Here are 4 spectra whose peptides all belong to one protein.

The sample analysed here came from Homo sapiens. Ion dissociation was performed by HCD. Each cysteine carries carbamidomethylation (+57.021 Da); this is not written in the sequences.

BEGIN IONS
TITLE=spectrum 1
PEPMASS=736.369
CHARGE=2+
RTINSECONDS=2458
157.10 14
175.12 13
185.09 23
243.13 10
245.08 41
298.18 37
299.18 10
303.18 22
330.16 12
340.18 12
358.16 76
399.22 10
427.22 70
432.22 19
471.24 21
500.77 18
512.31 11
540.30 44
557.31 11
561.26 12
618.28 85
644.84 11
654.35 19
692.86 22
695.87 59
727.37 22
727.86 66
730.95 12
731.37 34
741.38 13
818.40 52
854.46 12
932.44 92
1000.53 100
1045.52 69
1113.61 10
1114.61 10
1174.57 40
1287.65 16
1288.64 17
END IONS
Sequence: SPLELNSLGEEQR (very strong)
Labelled peaks:
- 175.12: y1
- 303.18: y2
- 432.22: y3
- 561.26: y4
- 618.28: y5
- 731.37: y6
- 818.40: y7
- 932.44: y8
- 1045.52: y9
- 1174.57: y10
- 1287.65: y11
- 692.86: y12++
- 185.09: b2
- 298.18: b3
- 427.22: b4
- 540.30: b5
- 654.35: b6
- 741.38: b7
- 854.46: b8
- 157.10: a2
- 399.22: a4
- 512.31: a5
- 727.37: precursor-H2O++
- 727.86: precursor-NH3++
- 243.13: int(LE)
- 340.18: int(PLE)
- 1288.64: y11 isotope

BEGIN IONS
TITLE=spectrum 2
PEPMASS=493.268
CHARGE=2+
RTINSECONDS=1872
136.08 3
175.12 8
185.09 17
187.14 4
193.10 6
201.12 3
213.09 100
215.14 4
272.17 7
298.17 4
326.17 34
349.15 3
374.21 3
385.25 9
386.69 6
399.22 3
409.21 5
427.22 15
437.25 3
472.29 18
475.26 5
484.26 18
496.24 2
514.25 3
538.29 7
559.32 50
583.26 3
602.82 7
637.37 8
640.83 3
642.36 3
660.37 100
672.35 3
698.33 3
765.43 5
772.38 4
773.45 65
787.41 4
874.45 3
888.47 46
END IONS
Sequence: PDITSSPIR (very strong)
Labelled peaks:
- 175.12: y1
- 385.25: y3
- 472.29: y4
- 559.32: y5
- 660.37: y6
- 773.45: y7
- 888.47: y8
- 213.09: b2
- 326.17: b3
- 427.22: b4
- 514.25: b5
- 698.33: b7
- 642.36: y6-H2O
- 409.21: b4-H2O
- 496.24: b5-H2O
- 185.09: a2
- 298.17: a3
- 399.22: a4
- 484.26: precursor-H2O++
- 187.14: int(IT-CO)
- 215.14: int(IT)

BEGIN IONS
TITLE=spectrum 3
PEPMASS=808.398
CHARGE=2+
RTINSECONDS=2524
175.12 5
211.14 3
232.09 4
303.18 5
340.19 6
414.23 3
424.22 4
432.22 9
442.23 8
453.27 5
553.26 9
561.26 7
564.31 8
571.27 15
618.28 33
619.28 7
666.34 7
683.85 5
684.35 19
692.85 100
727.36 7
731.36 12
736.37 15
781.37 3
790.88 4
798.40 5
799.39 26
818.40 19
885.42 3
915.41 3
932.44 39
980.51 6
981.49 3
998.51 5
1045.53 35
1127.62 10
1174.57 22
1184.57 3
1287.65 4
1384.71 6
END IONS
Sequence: SGSPLELNSLGEEQR (very strong)
Labelled peaks:
- 175.12: y1
- 303.18: y2
- 432.22: y3
- 561.26: y4
- 618.28: y5
- 731.36: y6
- 818.40: y7
- 932.44: y8
- 1045.53: y9
- 1174.57: y10
- 1287.65: y11
- 1384.71: y12
- 692.85: y12++
- 736.37: y13++
- 232.09: b3
- 442.23: b5
- 571.27: b6
- 684.35: b7
- 798.40: b8
- 885.42: b9
- 998.51: b10
- 1184.57: b12
- 915.41: y8-NH3
- 683.85: y12-H2O++
- 727.36: y13-H2O++
- 424.22: b5-H2O
- 553.26: b6-H2O
- 666.34: b7-H2O
- 781.37: b8-NH3
- 980.51: b10-H2O
- 981.49: b10-NH3
- 414.23: a5
- 799.39: precursor-H2O++
- 211.14: int(PL)
- 340.19: int(PLE)
- 453.27: int(PLEL)

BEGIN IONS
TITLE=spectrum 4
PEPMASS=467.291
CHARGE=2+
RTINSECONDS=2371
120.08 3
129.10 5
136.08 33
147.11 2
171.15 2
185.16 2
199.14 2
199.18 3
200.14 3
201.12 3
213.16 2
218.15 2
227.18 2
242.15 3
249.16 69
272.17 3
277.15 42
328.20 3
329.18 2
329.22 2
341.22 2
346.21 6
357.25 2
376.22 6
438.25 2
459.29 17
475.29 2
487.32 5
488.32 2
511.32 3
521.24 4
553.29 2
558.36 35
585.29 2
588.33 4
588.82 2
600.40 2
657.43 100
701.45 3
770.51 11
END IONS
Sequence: YLVVIQAK (very strong)
Labelled peaks:
- 147.11: y1
- 218.15: y2
- 346.21: y3
- 459.29: y4
- 558.36: y5
- 657.43: y6
- 329.22: y6++
- 770.51: y7
- 277.15: b2
- 376.22: b3
- 475.29: b4
- 129.10: y1-H2O
- 200.14: y2-H2O
- 201.12: y2-NH3
- 328.20: y3-H2O
- 329.18: y3-NH3
- 249.16: a2
- 171.15: int(VV-CO)
- 185.16: int(LV-CO)
- 199.14: int(VV)
- 213.16: int(LV)
- 242.15: int(IQ)
- 341.22: int(VIQ)
- 136.08: immonium Y

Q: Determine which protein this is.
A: Cadherin-8 (CDH8, P55286).

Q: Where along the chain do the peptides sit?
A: SGSPLELNSLGEEQR (40-54), SPLELNSLGEEQR (42-54), YLVVIQAK (240-247), PDITSSPIR (418-426).

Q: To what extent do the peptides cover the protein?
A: 4% coverage, from 32 of 799 residues.